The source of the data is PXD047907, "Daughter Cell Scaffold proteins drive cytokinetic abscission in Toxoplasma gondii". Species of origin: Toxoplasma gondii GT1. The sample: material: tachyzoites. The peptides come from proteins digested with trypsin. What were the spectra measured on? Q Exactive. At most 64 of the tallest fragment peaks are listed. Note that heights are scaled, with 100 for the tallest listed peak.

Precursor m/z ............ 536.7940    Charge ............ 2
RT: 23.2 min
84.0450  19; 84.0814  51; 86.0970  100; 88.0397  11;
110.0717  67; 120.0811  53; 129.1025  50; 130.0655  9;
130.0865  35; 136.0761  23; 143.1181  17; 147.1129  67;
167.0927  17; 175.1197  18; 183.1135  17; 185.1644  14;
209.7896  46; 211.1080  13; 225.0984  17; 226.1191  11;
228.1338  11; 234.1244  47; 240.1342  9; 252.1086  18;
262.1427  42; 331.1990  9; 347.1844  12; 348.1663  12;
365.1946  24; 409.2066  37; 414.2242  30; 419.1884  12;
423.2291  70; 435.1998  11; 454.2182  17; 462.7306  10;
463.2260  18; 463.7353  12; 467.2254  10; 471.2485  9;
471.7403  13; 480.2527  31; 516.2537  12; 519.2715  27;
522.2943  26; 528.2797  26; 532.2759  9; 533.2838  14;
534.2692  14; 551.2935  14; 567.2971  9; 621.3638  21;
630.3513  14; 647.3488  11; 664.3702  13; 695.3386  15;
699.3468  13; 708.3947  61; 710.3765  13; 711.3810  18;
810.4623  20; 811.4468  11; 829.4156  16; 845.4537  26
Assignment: LNHSVLFDK (prob. 99%)
PTMs: none
Calculated mass: 1071.5713 Da
Matched intensity: 68%
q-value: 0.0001
Protein: 40S ribosomal protein S25 (TGGT1_231140, S7V273)
Organism: Toxoplasma gondii
Observed mass: 1071.573 Da
Ions assigned:
- imm(K-NH3), 84.0814
- imm(L/I), 86.0970
- imm(D), 88.0397
- imm(H), 110.0717
- imm(F), 120.0811
- y1-H2O, 129.1025
- y1-NH3, 130.0865
- y1, 147.1129
- b2-NH3, 211.1080
- HS internal, 225.0984
- b2, 228.1338
- NH internal, 252.1086
- y2, 262.1427
- b3-H2O, 347.1844
- b3-NH3, 348.1663
- b3, 365.1946
- y3, 409.2066
- y7-H2O^2, 414.2242
- y7^2, 423.2291
- b4-NH3, 435.1998
- b8^2, 463.7353
- y8-H2O^2, 471.2485
- y8-NH3^2, 471.7403
- y8^2, 480.2527
- y4, 522.2943
- parent-NH3^2, 528.2797
- b5-H2O, 533.2838
- b5-NH3, 534.2692
- b5, 551.2935
- y5, 621.3638
- b6-NH3, 647.3488
- b6, 664.3702
- y6, 708.3947
- b7, 811.4468
- y7, 845.4537